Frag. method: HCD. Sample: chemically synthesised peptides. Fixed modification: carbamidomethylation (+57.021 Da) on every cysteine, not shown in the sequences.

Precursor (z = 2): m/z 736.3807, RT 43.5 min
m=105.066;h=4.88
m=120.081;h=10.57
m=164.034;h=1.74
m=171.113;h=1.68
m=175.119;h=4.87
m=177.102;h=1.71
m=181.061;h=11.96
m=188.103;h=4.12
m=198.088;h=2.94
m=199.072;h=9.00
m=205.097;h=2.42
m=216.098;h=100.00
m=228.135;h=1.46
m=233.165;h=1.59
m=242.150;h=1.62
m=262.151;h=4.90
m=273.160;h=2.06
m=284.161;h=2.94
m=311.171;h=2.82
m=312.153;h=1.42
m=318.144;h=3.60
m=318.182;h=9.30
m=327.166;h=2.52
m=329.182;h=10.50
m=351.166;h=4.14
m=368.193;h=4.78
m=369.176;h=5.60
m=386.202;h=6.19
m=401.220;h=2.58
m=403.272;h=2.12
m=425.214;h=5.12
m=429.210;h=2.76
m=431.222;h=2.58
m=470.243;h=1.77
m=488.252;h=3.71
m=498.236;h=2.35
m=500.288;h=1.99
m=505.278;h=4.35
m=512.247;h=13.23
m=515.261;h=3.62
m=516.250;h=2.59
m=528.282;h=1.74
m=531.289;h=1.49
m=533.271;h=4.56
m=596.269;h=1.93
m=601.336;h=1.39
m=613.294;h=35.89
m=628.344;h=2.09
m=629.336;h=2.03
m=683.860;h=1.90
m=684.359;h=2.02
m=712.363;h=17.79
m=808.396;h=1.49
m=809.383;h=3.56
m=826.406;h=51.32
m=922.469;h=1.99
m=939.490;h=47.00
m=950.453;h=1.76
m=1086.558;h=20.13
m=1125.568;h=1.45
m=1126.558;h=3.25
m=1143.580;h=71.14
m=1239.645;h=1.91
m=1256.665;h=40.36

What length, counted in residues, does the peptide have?
A total of 13 residues.

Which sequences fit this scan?
* SQLGFLNVTSYSR 0.99

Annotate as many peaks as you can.
Imm-F (120.081), LG internal (171.113), y1 (175.119), GF-CO internal (177.102), a2 (188.103), b2-H2O (198.088), b2-NH3 (199.072), GF internal (205.097), b2 (216.098), LN internal (228.135), QL internal (242.150), y2 (262.151), b3-H2O (311.171), b3-NH3 (312.153), LGF internal (318.182), b3 (329.182), b4-H2O (368.193), b4-NH3 (369.176), b4 (386.202), y3 (425.214), a5 (505.278), y4 (512.247), b5-H2O (515.261), b5-NH3 (516.250), b5 (533.271), y5-NH3 (596.269), y5 (613.294), b6-H2O (628.344), b6-NH3 (629.336), y12-H2O 2+ (683.860), y12-H2O 2+ iso1 (684.359), y6 (712.363), y7-H2O (808.396), y7-NH3 (809.383), y7 (826.406), y8-NH3 (922.469), y8 (939.490), y9 (1086.558), y10-H2O (1125.568), y10-NH3 (1126.558), y10 (1143.580), y11-NH3 (1239.645), y11 (1256.665)